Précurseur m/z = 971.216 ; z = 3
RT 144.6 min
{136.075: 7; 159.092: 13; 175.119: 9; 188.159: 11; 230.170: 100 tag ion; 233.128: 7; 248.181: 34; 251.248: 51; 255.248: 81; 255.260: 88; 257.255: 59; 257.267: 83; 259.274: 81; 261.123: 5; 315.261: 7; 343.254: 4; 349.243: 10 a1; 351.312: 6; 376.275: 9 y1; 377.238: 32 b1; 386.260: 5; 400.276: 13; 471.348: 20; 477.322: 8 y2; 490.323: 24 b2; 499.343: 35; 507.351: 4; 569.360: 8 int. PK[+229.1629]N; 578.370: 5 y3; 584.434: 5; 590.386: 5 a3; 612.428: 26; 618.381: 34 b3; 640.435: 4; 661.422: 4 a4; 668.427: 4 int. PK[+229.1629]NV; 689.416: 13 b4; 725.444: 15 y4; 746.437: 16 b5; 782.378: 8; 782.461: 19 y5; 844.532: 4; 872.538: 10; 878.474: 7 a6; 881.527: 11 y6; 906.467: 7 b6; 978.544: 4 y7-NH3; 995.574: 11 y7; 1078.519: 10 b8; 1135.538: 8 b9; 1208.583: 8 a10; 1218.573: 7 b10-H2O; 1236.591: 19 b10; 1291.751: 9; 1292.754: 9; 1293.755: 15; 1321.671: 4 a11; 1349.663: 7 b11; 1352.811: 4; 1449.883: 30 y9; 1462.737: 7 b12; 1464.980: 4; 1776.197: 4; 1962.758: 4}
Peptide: [+229.1629]-FLQAGC[+57.0215]GDGTIIPK[+229.1629]NVGFTTK[+229.1629]
Est. probability: 99%
Mods: a TMT 6/10/11-plex tag on the N-terminus, carbamidomethylation on C6, a TMT 6/10/11-plex tag on K14 and a TMT 6/10/11-plex tag on K21
Molecular formula: C123[13C]12H218N29[15N]3O36S
Cleavages seen: 18 of 20
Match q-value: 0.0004
Neutral mass: 2910.626 Da

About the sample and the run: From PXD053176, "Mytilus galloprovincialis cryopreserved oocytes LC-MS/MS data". The sample was prepared from Mytilus galloprovincialis. Sample conditions: material: oocytes; multiplexed conditions: seawater control, DMSO 1.5 M, ethylene glycol 1.5 M, each cryoprotectant with flash freezing or monitored slow freezing; fraction: 8. Proteins were proteolysed with trypsin. The instrument was LTQ Orbitrap Elite.